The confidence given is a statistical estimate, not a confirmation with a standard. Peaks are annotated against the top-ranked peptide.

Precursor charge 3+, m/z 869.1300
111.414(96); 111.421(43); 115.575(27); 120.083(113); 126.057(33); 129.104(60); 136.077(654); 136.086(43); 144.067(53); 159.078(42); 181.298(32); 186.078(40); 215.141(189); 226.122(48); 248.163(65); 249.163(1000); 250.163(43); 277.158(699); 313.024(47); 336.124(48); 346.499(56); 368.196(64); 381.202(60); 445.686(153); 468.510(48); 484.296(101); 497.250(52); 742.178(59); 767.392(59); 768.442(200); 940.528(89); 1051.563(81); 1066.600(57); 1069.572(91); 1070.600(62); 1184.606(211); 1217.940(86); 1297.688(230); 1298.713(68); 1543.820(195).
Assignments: 248.16 y2 +TK, 484.30 y4 +HV, 768.44 y7 +GNI, 940.53 y9 +AT, 1069.57 y10 +E, 1184.61 y11 +D, 1297.69 y12 +I, 1543.82 y14 +FV, 277.16 b2 +YL, 129.10 y1-H2O, 1051.56 y10-H2O, 249.16 a2, 159.08 int TG, 215.14 int LT, 120.08 imm. F, 136.08 imm. Y
Putative peptide: YLLTGEGAGTVFVIDEATGNIHVTK 0.90
Mods: none | Matched intensity: 74% | Source protein: Cadherin-24 (CDH24, Q86UP0) | Protein positions: 81-105 | Protein's organism: Homo sapiens | Observed mass: 2604.368 Da | Order taken from the database: Y1-L2, L3-V11, F12-V13, A17-T18, G19-I21, H22-V23, T24-K25

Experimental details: This one is from Homo sapiens. Enzyme used for proteolysis: trypsin. Fragmentation was done with HCD.